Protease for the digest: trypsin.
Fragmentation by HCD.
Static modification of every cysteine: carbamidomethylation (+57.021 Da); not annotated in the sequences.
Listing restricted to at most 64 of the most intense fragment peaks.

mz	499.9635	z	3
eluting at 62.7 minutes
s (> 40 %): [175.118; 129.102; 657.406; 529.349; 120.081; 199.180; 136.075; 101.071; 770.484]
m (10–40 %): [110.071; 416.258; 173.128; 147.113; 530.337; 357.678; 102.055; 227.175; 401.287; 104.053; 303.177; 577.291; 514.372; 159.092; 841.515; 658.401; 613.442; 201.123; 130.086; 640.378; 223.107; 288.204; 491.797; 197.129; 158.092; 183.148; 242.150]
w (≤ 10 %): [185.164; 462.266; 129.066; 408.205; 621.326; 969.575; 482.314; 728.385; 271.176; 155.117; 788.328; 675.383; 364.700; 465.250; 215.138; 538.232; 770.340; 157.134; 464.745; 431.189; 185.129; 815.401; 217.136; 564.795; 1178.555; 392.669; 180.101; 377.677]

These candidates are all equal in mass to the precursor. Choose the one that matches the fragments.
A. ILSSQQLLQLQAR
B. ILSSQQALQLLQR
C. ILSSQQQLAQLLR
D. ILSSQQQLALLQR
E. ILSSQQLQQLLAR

The answer is B, ILSSQQALQLLQR. Totals of matched b and y ions: 4 for A, 10 for B, 7 for C, 7 for D and 4 for E.

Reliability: 0.99
Explained peaks: 101.071 is imm Q, 158.092 is y1-NH3, 175.118 is y1, 199.180 is a2, 227.175 is b2, 303.177 is y2, 416.258 is y3, 431.189 is internal SSQQ, 462.266 is y12^3, 529.349 is y4, 640.378 is y5-NH3, 657.406 is y5, 728.385 is b7, 770.484 is y6, 841.515 is y7, 969.575 is y8